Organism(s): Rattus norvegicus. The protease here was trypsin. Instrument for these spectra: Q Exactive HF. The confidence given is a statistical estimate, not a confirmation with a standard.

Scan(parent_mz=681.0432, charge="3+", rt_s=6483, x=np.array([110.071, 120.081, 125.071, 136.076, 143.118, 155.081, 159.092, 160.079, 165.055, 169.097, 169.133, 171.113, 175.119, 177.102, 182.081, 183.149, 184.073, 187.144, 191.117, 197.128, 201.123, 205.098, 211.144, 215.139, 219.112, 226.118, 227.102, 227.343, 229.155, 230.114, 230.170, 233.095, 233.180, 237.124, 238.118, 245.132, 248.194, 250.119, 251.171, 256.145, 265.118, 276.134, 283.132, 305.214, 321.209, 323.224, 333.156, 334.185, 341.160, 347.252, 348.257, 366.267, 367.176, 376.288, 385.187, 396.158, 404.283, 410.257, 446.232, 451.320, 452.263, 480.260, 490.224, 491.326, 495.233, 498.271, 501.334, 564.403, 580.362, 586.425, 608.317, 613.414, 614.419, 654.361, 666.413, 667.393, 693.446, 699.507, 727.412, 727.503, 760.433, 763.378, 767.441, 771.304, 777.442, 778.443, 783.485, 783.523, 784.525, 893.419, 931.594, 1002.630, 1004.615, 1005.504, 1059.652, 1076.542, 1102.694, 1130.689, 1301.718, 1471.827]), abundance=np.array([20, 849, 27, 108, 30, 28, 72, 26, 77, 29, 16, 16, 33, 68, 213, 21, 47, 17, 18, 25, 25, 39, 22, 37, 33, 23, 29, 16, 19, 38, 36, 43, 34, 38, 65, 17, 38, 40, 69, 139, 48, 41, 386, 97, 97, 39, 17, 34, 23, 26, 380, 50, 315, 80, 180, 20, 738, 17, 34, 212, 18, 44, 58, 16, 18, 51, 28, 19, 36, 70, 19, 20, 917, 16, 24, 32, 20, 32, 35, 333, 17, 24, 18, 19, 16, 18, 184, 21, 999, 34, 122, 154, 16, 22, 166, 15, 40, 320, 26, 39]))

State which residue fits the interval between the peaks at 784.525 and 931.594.
Subtraction gives 147.069, which matches the residue mass of phenylalanine (F) (147.068).

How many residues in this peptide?
16 residues long.

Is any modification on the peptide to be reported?
Yes, the peptide has a TMTpro tag on the N-terminus.

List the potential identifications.
(tmtpro)-VPLIGFAGAPWTLMTY (0.99)

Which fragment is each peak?
182.081 -> y1 +Y | 283.132 -> y2 +T | 404.283 -> b1 +(tmtpro)-V | 501.334 -> b2 +P | 614.419 -> b3 +L | 727.503 -> b4 +I | 784.525 -> b5 +G | 931.594 -> b6 +F | 1002.630 -> b7 +A | 1059.652 -> b8 +G | 1130.689 -> b9 +A | 265.118 -> y2-H2O | 396.158 -> y3-H2O | 893.419 -> y7-H2O | 376.288 -> a1 | 586.425 -> a3 | 699.507 -> a4 | 1102.694 -> a9 | 143.118 -> internal IG-CO | 169.097 -> internal AP | 171.113 -> internal IG | 177.102 -> internal GF-CO | 183.149 -> internal PL-CO | 187.144 -> internal TL-CO | 191.117 -> internal FA-CO | 197.128 -> internal TL-H2O | 205.098 -> internal GF | 211.144 -> internal PL | 215.139 -> internal TL | 219.112 -> internal FA | 226.118 -> internal GAP | 233.095 -> internal MT | 245.132 -> internal LM | 276.134 -> internal GFA | 333.156 -> internal GFAG | 367.176 -> internal PWT-H2O | 385.187 -> internal PWT | 498.271 -> internal PWTL | 120.081 -> imm F | 136.076 -> imm Y | 159.092 -> imm W | 305.214 -> whole tag

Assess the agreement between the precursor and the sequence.
Calculated m/z 681.0432 implies an error of -0.1 ppm.

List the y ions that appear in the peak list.
y1 and y2.

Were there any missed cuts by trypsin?
No site was missed.

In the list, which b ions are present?
b1, b2, b3, b4, b5, b6, b7, b8 and b9.